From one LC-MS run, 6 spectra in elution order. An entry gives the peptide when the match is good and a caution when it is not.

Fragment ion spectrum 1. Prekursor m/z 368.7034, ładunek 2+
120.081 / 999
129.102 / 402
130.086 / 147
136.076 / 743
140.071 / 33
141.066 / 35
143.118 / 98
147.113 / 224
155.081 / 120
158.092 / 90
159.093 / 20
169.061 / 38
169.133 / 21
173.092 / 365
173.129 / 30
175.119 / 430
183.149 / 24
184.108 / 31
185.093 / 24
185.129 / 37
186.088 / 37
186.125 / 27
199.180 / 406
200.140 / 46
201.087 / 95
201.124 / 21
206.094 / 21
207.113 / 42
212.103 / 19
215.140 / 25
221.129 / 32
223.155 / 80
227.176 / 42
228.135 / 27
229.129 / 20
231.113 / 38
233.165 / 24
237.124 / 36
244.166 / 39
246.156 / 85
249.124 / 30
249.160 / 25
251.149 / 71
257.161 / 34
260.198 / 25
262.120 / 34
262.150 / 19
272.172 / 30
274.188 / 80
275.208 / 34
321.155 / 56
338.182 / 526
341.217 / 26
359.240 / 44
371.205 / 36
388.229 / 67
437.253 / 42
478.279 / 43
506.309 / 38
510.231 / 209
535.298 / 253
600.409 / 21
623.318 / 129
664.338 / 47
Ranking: unidentified

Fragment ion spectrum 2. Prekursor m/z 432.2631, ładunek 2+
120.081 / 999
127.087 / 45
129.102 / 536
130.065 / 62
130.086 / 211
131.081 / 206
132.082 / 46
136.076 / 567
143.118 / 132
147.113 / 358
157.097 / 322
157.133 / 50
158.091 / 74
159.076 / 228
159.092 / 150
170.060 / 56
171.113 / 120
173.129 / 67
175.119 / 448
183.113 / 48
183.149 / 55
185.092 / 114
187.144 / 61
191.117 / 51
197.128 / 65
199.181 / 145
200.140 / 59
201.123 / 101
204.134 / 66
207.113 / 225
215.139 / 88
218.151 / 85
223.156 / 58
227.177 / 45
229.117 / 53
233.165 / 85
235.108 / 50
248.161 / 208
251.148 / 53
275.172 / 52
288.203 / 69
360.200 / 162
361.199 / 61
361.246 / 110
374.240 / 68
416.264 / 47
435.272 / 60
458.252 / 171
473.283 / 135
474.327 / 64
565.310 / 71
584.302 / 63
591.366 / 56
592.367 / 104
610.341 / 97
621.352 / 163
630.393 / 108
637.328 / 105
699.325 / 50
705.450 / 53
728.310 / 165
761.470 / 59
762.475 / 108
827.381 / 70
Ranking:
  KSGRFLR, less likely, 30%
  KGRSFIR, less likely, 30%
  none of these, about even, 40%
Ion assignments for the first candidate: 120.081 = F immonium; 158.091 = y1-NH3; 175.119 = y1; 288.203 = y2; 435.272 = y3; 591.366 = y4

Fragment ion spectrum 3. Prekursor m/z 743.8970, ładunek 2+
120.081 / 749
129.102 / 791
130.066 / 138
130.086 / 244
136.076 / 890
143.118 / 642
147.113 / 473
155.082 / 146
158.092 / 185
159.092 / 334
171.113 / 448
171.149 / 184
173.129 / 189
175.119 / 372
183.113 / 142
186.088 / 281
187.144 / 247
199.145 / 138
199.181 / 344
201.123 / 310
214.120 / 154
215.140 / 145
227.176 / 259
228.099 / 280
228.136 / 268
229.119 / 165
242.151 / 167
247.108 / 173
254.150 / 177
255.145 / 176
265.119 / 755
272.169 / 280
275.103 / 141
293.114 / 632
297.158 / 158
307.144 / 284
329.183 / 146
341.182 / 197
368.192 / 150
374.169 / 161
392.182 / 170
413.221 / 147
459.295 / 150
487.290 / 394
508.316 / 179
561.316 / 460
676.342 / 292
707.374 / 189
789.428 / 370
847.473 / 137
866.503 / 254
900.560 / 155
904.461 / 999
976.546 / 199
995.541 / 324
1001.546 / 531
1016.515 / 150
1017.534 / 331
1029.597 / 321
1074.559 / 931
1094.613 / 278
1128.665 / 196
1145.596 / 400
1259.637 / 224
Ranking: no reliable match

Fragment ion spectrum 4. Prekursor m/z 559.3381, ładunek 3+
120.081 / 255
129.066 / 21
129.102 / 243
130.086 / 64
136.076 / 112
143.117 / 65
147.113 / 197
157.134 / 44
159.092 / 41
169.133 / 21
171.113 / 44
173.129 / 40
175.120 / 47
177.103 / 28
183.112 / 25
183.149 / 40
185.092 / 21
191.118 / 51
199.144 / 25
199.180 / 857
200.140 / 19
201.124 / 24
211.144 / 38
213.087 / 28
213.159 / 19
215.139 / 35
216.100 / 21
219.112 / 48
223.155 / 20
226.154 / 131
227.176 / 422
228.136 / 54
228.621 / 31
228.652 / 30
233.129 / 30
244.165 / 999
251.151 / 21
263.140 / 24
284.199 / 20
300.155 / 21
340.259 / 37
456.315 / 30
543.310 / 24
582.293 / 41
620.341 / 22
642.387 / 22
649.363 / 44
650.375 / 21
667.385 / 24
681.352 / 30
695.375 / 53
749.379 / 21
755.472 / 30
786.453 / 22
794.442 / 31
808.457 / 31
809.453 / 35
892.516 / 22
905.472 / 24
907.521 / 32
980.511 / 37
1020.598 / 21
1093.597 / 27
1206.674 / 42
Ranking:
  LLLLTTEHLVLADPK, highly likely, 95%
Formula: C78H134N18O22; Theoretical neutral mass: 1674.9920 Da; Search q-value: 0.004
Ion assignments: 129.102 = y1-H2O; 130.086 = y1-NH3; 147.113 = y1; 185.092 = int. DP-CO; 199.180 = a2; 213.087 = int. DP; 213.159 = int. LV; 215.139 = int. LT; 223.155 = int. HL-CO; 226.154 = y2-H2O; 227.176 = b2; 244.165 = y2; 251.151 = int. HL; 284.199 = int. VLA; 300.155 = int. LAD; 340.259 = b3; 543.310 = y5; 642.387 = y6; 755.472 = y7; 892.516 = y8

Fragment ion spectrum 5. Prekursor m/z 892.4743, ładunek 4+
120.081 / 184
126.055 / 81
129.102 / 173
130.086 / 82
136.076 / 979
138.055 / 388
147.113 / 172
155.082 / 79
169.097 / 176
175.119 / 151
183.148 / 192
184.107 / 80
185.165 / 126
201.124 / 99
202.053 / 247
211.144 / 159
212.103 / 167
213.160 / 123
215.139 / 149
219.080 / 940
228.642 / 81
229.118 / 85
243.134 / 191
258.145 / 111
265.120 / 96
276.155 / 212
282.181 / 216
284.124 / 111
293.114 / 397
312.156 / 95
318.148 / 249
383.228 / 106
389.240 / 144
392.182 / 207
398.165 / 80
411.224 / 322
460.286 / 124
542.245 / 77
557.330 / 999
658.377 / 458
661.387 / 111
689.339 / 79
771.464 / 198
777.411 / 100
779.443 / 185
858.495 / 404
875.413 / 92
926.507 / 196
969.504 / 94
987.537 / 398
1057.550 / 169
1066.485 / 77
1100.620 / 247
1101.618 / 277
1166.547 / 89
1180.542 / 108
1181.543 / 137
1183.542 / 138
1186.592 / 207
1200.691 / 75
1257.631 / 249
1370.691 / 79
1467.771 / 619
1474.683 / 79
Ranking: not identified
Some peaks fit a peptide that may have been co-isolated: NPGEAEFHQAVYEVLESITPAIEK (3+, m/z 891.11): 147.113 = y1; 212.103 = b2; 276.155 = y2; 389.240 = y3; 398.165 = b4; 557.330 = y5; 658.377 = y6; 771.464 = y7; 858.495 = y8; 987.537 = y9; 1100.620 = y10; 1180.542 = b11

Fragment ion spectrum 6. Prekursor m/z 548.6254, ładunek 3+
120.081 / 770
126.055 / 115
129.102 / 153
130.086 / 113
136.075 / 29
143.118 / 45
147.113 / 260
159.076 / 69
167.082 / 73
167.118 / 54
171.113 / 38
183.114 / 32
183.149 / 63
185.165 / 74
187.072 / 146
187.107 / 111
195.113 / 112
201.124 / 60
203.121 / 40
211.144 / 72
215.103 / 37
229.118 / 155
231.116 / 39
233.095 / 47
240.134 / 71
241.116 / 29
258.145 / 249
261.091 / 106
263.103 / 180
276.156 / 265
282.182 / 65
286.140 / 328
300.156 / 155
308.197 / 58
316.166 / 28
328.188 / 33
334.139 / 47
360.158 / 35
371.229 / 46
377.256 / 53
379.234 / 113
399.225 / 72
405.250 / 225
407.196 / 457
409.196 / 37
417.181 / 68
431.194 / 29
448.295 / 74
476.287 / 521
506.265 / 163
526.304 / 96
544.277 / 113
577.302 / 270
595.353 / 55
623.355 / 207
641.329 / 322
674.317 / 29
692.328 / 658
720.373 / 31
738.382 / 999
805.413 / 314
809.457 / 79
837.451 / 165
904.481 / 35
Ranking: unassigned

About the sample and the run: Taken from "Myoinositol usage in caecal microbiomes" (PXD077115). Organism: Gallus gallus. Sample details: material: enrichment culture cell pellet from caecal digesta; treatment: 13C-labelled myo-inositol, 1 mM; dose: 1 mM; time: 8 hour incubation; medium: anaerobic minimal medium, 39 °C. Digest: trypsin. Precursors were fragmented using HCD; instrument: Q Exactive HF.